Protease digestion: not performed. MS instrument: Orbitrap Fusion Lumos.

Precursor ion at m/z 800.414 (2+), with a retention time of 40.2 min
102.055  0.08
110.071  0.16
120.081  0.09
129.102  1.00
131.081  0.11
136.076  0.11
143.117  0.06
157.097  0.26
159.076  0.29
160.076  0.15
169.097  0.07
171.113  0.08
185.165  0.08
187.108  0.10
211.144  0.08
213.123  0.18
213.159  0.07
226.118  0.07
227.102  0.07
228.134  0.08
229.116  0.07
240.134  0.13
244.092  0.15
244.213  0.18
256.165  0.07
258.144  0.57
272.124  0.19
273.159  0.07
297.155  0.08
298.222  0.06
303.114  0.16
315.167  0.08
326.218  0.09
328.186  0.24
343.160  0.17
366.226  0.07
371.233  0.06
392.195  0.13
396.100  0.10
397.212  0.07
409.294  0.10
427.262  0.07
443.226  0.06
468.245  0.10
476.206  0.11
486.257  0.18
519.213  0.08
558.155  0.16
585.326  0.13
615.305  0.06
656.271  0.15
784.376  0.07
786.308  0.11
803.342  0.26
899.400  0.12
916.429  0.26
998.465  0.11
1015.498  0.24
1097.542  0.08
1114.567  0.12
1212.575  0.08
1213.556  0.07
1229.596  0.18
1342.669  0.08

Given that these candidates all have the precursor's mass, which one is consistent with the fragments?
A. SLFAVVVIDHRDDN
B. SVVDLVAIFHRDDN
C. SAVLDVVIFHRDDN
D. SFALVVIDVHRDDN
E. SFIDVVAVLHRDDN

Option: C; peptide: SAVLDVVIFHRDDN. Per candidate, the matched b and y ions number 2 for A, 5 for B, 14 for C, 2 for D and 2 for E.

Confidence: 0.99
Peak assignments:
110.071 → imm(H)
120.081 → imm(F)
131.081 → a2
143.117 → internal AV-CO
159.076 → b2
171.113 → internal AV
185.165 → internal VL-CO
213.159 → internal VL
240.134 → b3-H2O
258.144 → b3
328.186 → internal VLD
371.233 → b4
468.245 → b5-H2O
486.257 → b5
519.213 → y4
585.326 → b6
615.305 → y10++
656.271 → y5
786.308 → y6-NH3
803.342 → y6
899.400 → y7-NH3
916.429 → y7
998.465 → y8-NH3
1015.498 → y8
1097.542 → y9-NH3
1114.567 → y9
1212.575 → y10-NH3
1229.596 → y10
1342.669 → y11